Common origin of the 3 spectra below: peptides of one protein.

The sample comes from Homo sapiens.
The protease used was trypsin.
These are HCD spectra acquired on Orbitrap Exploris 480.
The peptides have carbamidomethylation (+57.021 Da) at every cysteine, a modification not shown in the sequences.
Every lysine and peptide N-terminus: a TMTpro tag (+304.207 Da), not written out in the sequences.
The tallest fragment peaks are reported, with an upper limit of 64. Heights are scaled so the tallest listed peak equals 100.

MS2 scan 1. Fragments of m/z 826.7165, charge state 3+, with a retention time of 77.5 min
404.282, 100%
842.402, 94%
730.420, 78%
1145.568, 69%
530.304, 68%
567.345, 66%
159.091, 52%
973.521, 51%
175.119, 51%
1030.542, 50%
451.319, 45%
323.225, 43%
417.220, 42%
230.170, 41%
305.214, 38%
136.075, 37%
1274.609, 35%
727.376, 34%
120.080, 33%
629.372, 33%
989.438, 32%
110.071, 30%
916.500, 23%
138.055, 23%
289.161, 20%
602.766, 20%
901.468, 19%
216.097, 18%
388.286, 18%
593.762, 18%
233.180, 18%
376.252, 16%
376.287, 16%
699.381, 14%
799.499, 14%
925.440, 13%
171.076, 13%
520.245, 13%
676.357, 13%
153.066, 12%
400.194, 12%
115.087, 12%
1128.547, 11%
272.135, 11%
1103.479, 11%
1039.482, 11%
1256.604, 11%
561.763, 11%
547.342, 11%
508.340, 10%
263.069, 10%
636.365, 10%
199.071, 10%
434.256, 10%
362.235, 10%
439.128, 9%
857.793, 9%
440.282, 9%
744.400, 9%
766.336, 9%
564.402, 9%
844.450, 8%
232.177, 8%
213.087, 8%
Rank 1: VYCDM(ox)NTEN(deam)GGWTVIQNR [99%]
Interpreted peaks:
* 136.075 = imm Y
* 159.091 = imm W
* 175.119 = y1
* 216.097 = int. NT
* 263.069 = int. DM(ox)
* 272.135 = y2-17
* 289.161 = y2
* 305.214 = cleaved tag
* 376.287 = a1
* 400.194 = y3-17
* 404.282 = b1
* 417.220 = y3
* 439.128 = int. YCD
* 530.304 = y4
* 567.345 = b2
* 629.372 = y5
* 699.381 = a3
* 727.376 = b3
* 730.420 = y6
* 842.402 = b4
* 916.500 = y7
* 925.440 = b5-64
* 973.521 = y8
* 989.438 = b5
* 1030.542 = y9
* 1039.482 = b6-64
* 1103.479 = b6
* 1128.547 = y10-17
* 1145.568 = y10
* 1256.604 = y11-18
* 1274.609 = y11

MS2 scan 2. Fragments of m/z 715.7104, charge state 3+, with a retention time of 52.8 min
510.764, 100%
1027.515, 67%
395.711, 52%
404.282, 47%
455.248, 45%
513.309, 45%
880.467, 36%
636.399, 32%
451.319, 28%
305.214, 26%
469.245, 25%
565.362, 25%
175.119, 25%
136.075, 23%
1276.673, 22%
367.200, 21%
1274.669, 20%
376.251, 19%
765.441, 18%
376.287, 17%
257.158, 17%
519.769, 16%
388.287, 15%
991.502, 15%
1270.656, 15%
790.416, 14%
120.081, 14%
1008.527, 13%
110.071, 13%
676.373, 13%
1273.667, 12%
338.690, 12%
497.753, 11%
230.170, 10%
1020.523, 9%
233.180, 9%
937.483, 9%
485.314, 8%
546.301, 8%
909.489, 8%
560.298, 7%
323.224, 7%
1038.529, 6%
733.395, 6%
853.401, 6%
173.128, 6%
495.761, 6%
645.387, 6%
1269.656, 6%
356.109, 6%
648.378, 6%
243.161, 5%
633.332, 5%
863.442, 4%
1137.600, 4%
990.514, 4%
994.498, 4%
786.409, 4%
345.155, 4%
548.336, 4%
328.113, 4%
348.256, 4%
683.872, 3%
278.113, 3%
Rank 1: AHYGGFTVQN(deam)EANK [99%]
Interpreted peaks:
* 110.071 = imm H
* 120.081 = imm F
* 136.075 = imm Y
* 257.158 = b2^2
* 278.113 = int. YGG
* 305.214 = cleaved tag
* 338.690 = b3^2
* 348.256 = a1
* 367.200 = b4^2
* 376.251 = b1
* 395.711 = b5^2
* 451.319 = y1
* 469.245 = b6^2
* 485.314 = a2
* 495.761 = y6-18^2
* 510.764 = b7-18^2
* 513.309 = b2
* 519.769 = b7^2
* 548.336 = y2-17
* 560.298 = b8-18^2
* 565.362 = y2
* 633.332 = b9^2
* 636.399 = y3
* 648.378 = a3
* 676.373 = b3
* 733.395 = b4
* 765.441 = y4
* 790.416 = b5
* 863.442 = y5-17
* 880.467 = y5
* 909.489 = a6
* 937.483 = b6
* 990.514 = y6-18
* 991.502 = y6-17
* 1008.527 = y6
* 1020.523 = b7-18
* 1038.529 = b7
* 1137.600 = b8

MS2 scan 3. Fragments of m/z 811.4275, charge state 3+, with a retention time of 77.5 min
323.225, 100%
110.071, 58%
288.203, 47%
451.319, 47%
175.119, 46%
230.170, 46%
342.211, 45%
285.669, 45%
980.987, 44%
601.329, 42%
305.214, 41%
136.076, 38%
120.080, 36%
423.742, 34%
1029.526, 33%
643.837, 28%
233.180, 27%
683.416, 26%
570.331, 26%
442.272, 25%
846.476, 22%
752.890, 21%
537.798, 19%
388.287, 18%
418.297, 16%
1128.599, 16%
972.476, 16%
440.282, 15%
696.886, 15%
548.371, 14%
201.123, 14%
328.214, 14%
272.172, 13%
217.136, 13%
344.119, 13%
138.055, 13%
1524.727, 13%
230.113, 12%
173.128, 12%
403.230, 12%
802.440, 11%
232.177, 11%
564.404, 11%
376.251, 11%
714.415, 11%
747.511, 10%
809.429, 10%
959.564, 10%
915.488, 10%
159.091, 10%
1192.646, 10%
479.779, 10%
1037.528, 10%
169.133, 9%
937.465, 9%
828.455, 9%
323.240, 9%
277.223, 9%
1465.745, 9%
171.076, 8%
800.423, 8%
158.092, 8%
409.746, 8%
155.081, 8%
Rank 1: HQLYIDETVNSNIPTN(deam)LR [99%]
Interpreted peaks:
* 110.071 = imm H
* 136.076 = imm Y
* 158.092 = y1-17
* 173.128 = int. TV-28
* 175.119 = y1
* 201.123 = int. TV
* 285.669 = b2^2
* 288.203 = y2
* 305.214 = cleaved tag
* 342.211 = b3^2
* 403.230 = y3
* 423.742 = b4^2
* 442.272 = b1
* 537.798 = b6^2
* 570.331 = b2
* 601.329 = y5
* 643.837 = b8-18^2
* 683.416 = b3
* 714.415 = y6
* 828.455 = y7
* 846.476 = b4
* 915.488 = y8
* 959.564 = b5
* 1029.526 = y9
* 1128.599 = y10

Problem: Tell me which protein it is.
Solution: Fibrinogen beta chain (FGB, P02675).

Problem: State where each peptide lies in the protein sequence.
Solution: HQLYIDETVNSNIPTNLR (179-196), VYCDMNTENGGWTVIQNR (268-285), AHYGGFTVQNEANK (354-367).

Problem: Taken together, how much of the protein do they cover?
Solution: 50 out of 491 residues (10%).